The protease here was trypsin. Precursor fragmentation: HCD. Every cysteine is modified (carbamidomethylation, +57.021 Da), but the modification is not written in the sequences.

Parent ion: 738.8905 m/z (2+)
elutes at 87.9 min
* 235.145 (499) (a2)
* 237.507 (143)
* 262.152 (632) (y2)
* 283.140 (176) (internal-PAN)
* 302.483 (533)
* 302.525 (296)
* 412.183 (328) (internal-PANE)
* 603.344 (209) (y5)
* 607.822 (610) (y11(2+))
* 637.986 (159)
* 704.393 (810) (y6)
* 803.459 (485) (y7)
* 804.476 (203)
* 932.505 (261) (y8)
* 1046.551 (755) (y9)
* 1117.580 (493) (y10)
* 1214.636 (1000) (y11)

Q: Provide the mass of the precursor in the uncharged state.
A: Result 1475.766 Da; calc: (m/z − 1.00728) × 2.

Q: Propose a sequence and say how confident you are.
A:
  VYPANEVTLLDSR, probability 0.99

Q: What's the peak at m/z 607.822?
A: mz=607.822; ion=y11(2+); description=the last 11 residues (PANEVTLLDSR), charge 2+